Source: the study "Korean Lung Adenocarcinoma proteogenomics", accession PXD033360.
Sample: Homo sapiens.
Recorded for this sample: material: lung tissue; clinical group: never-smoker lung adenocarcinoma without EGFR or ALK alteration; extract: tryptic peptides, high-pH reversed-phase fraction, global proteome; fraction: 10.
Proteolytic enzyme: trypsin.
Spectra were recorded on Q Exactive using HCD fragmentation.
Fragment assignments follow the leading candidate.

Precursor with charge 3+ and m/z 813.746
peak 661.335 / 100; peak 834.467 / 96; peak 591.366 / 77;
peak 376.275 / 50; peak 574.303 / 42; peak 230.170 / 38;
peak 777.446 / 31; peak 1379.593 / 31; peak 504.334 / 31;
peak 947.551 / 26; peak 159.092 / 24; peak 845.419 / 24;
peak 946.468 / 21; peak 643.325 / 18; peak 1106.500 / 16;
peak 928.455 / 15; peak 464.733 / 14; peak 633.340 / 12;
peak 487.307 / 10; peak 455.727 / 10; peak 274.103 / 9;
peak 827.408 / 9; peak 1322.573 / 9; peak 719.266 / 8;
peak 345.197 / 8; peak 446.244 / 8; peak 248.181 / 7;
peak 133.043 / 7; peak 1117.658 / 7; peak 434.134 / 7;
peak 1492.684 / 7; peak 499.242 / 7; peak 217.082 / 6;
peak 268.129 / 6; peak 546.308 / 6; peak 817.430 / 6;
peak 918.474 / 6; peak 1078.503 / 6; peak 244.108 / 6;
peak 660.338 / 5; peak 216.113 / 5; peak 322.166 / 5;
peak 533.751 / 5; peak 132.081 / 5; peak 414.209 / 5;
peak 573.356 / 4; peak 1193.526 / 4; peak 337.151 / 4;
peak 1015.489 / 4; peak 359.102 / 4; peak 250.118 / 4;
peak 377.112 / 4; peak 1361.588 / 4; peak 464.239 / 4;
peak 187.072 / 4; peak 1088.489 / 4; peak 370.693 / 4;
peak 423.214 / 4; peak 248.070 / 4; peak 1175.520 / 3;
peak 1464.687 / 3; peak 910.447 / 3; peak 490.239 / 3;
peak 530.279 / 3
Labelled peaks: 133.04 [imm(C(cam))], 159.09 [imm(W)], 187.07 [internal EG], 216.11 [internal GW-CO], 217.08 [internal SE], 230.17 [intact tag], 244.11 [internal GW], 248.07 [internal C[Carbamidomethyl]S], 274.10 [internal SEG], 345.20 [b1], 359.10 [internal C[Carbamidomethyl]SE-H2O], 376.28 [y1], 377.11 [internal C[Carbamidomethyl]SE], 434.13 [internal C[Carbamidomethyl]SEG], 446.24 [b2], 487.31 [y2-NH3], 504.33 [y2], 546.31 [a3], 573.36 [y3-H2O], 574.30 [b3], 591.37 [y3], 633.34 [a4], 643.33 [b4-H2O], 661.34 [b4], 777.45 [y4], 817.43 [a6], 827.41 [b6-H2O], 834.47 [y5], 845.42 [b6], 918.47 [a7], 928.46 [b7-H2O], 946.47 [b7], 947.55 [y6], 1078.50 [a8], 1088.49 [b8-H2O], 1106.50 [b8], 1117.66 [y8], 1175.52 [b9-H2O], 1193.53 [b9], 1322.57 [b10], 1361.59 [b11-H2O], 1379.59 [b11], 1464.69 [a12], 1492.68 [b12]
Best hit: [TMT6plex]-DTQSPSTC[Carbamidomethyl]SEGLLGWSQK[TMT6plex] (99%)
PTMs: a TMT 6/10/11-plex tag on the N-terminus, carbamidomethylation on C8 and a TMT 6/10/11-plex tag on K18 | Share of listed intensity explained: 88% | Backbone bonds with an ion: 16 of 17 | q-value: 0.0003 | Protein's organism: Homo sapiens | Residues the ladder does not order: P5-S6